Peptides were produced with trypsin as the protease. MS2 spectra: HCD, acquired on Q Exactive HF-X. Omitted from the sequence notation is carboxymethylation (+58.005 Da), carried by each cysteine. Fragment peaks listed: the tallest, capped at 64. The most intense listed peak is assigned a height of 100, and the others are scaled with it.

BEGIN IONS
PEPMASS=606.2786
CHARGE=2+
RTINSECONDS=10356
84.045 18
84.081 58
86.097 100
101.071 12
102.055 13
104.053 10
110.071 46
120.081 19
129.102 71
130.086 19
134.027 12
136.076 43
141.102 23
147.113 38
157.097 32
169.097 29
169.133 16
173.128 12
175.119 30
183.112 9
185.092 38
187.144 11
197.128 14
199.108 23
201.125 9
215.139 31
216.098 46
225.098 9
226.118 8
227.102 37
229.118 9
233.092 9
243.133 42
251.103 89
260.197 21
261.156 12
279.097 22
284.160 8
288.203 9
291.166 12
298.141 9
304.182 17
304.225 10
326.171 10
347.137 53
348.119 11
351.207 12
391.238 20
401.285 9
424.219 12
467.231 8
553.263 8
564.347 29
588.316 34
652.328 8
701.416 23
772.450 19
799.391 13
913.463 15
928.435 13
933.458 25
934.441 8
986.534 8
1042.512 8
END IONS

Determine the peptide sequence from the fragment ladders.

The precursor at m/z 606.2786 with charge 2+ has a neutral mass of 1210.543 Da.

y ladder from the C-terminus, baseline water + proton = 19.018:
y1 175.119: +156.101 = R
y2 288.203: +113.084 = L/I
y3 401.285: +113.082 = L/I
y4 564.347: +163.062 = Y
y5 701.416: +137.069 = H
y6 772.450: +71.034 = A
y7 933.458: +161.008 = C(+58.01)
How far from the last y ion to MH+? 278.09 = maybe D + Y, or F + M, or M + M(+15.99); order not shown

The steps fix <278.09>CAHYLLR, where a mass stands for residues that they leave open. L is written for L/I.

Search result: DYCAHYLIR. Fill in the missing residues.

- DY: calculated 278.090, observed 278.09
Its calculated mass is 1210.544 Da, and the precursor gives 1210.543.

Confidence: 99%
Fragment matches: 86.097: L/I immonium; 251.103: a2; 110.071: H immonium; 136.076: Y immonium; 175.119: y1; 564.347: y4; 933.458: y7; 701.416: y5; 279.097: b2; 772.450: y6; 351.207: y5 2+; 401.285: y3; 288.203: y2; 467.231: y7 2+
Likely also present: SPVEFVEYNK, 2+, precursor 606.30. Ions: 147.113: y1; 185.092: b2; 261.156: y2; 284.160: b3; 424.219: y3; 553.263: y4; 652.328: y5; 928.435: y7